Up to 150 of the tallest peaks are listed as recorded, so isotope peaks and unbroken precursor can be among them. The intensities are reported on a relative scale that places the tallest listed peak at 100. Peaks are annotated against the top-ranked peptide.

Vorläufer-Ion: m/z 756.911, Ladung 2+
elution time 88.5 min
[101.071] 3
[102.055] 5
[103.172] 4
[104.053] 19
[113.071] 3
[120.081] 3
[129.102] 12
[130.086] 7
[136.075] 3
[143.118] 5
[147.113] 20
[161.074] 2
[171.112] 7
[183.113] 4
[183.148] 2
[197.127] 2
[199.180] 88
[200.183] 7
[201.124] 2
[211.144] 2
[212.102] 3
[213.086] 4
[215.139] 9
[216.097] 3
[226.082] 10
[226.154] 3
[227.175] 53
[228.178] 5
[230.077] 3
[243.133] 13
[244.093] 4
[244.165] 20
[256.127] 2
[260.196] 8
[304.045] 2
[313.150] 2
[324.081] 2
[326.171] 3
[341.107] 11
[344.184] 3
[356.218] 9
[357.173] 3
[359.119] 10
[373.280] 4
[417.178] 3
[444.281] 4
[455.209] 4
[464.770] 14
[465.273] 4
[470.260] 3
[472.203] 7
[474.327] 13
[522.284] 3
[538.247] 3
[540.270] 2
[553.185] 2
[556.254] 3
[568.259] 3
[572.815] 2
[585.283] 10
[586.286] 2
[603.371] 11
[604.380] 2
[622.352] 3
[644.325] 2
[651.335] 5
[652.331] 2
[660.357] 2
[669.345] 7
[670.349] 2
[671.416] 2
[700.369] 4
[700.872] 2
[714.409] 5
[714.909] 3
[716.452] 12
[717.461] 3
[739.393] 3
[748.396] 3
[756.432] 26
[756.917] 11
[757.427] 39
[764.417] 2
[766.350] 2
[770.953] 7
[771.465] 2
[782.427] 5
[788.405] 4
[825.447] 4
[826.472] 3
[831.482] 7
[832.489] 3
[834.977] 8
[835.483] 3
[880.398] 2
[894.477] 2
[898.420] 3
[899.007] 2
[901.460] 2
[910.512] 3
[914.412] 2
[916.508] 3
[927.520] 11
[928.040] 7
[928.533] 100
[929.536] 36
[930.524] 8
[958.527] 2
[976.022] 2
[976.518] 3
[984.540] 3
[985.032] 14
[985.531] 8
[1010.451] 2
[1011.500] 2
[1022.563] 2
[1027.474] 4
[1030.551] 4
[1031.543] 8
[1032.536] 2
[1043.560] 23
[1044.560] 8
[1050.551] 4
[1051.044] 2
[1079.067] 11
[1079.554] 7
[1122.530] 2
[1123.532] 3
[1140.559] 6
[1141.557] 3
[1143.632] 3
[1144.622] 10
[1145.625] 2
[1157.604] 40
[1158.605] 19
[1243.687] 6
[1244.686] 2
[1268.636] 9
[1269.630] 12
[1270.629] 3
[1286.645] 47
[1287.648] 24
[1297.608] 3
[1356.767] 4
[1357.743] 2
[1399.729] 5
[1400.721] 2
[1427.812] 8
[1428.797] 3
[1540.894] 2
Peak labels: 102.055 immonium E; 129.102 y1-H2O; 130.086 y1-NH3; 147.113 y1; 197.127 internal TL-H2O; 199.180 a2; 200.183 a2 isotope; 213.086 internal DP; 215.139 internal TL; 216.097 internal EN-CO; 226.082 internal EN-H2O; 227.175 b2; 228.178 b2 isotope; 230.077 internal ND; 243.133 internal LE; 244.093 internal EN; 260.196 y2; 326.171 internal PDL; 341.107 internal END-H2O; 344.184 internal LET; 356.218 b3; 357.173 internal LEN; 359.119 internal END; 373.280 y3; 455.209 internal PDLE; 464.770 y8++; 465.273 y8++ isotope; 470.260 b4; 472.203 internal LEND; 474.327 y4; 522.284 y9++; 568.259 b5-NH3; 585.283 b5; 586.286 b5 isotope; 603.371 y5; 604.380 y5 isotope; 669.345 internal PDLETL; 670.349 internal PDLETL isotope; 700.369 y12++; 700.872 y12++ isotope; 716.452 y6; 717.461 y6 isotope; 748.396 prec-NH3++; 831.482 y7; 832.489 y7 isotope; 928.533 y8; 929.536 y8 isotope; 1043.560 y9; 1044.560 y9 isotope; 1122.530 b10-H2O; 1123.532 b10-H2O isotope; 1157.604 y10; 1158.605 y10 isotope; 1268.636 y11-H2O; 1269.630 y11-NH3; 1270.629 y11-NH3 isotope; 1286.645 y11; 1287.648 y11 isotope; 1399.729 y12; 1400.721 y12 isotope
Proposed peptide: LLENDPDLETLIK - 99%
Mods: none; Formula: C67H113N15O24; Calculated monoisotopic mass: 1511.8083 Da; Explained intensity: 63%; Bonds covered: 12 of 12

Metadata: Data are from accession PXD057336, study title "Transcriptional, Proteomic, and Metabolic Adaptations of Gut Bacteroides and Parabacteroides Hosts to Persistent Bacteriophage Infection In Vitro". Enzyme: trypsin. Acquisition details: instrument Orbitrap Exploris 480, fragmentation HCD.